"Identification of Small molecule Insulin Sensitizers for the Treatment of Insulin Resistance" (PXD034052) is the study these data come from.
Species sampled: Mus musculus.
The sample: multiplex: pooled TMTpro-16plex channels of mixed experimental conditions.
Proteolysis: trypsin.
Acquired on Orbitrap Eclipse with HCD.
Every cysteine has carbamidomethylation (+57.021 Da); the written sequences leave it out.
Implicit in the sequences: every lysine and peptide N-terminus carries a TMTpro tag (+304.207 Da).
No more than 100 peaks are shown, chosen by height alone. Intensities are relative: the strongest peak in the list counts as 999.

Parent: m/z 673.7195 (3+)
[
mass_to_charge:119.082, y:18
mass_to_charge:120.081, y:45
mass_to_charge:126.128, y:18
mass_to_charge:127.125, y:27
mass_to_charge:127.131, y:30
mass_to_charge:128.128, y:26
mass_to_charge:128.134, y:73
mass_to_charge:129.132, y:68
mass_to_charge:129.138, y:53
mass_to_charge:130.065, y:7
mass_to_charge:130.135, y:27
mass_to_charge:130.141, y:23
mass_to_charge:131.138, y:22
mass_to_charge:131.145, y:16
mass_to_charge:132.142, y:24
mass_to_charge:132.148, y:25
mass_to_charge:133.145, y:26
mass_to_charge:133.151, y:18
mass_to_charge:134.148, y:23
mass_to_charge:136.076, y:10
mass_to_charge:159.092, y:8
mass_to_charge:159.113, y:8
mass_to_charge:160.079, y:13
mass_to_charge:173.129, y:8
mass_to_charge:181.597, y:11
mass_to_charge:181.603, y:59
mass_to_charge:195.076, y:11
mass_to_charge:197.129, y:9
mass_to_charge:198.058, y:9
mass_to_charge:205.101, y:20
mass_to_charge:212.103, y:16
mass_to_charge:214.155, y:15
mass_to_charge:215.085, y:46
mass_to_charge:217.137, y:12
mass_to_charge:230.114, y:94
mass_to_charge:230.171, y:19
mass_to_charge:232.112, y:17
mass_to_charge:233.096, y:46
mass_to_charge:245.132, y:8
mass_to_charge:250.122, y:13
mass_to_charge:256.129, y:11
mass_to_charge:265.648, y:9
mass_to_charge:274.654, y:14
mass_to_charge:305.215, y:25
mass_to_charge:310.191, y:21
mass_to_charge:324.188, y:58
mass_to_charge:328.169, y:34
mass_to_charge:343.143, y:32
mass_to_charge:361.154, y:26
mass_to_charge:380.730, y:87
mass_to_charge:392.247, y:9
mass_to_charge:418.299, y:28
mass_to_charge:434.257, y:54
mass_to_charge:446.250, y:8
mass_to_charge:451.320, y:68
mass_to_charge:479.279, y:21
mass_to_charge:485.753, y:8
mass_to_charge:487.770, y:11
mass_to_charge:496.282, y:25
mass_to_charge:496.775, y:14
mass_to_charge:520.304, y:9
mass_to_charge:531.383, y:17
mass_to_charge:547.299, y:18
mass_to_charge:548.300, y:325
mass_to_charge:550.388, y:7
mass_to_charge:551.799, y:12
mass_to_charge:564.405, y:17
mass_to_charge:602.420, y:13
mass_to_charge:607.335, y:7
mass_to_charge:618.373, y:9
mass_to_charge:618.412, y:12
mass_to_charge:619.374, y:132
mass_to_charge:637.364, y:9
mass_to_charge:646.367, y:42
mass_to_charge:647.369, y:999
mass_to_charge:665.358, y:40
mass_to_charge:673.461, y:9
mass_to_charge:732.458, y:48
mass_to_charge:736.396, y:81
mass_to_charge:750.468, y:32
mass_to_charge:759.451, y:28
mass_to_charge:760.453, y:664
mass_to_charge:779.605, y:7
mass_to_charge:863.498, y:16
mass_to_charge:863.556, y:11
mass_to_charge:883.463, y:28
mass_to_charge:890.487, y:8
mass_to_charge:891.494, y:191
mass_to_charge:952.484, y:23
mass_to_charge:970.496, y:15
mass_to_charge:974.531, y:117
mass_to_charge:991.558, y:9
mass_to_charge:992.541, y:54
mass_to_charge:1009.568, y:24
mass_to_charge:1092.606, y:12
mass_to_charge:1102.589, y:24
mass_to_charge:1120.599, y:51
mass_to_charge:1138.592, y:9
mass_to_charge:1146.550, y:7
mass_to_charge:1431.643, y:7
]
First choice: SSWAFSVSLGELK, highly likely, 90%
Modified residues: only the fixed ones; Theoretical neutral mass: 2018.1334 Da; Mass error: +1.6 ppm; Backbone bonds with an ion: 10 of 12; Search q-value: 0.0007; Protein match: TBC1 domain family member 17 (Tbc1d17, Q8BYH7); Organism: Mus musculus; Observed mass: 2018.137 Da
Identified fragments: 120.081 immonium F, 126.128 tag reporter, 127.125 tag reporter, 127.131 tag reporter, 128.128 tag reporter, 128.134 tag reporter, 129.132 tag reporter, 129.138 tag reporter, 130.135 tag reporter, 130.141 tag reporter, 131.138 tag reporter, 131.145 tag reporter, 132.142 tag reporter, 132.148 tag reporter, 133.145 tag reporter, 133.151 tag reporter, 134.148 tag reporter, 159.092 immonium W, 305.215 cleaved tag, 392.247 b1+, 451.320 y1+, 479.279 b2+, 564.405 y2+, 637.364 a3+, 665.358 b3+, 732.458 y4-H2O+, 736.396 b4+, 750.468 y4+, 863.556 y5+, 883.463 b5+, 952.484 b6-H2O+, 970.496 b6+, 1138.592 b8-H2O+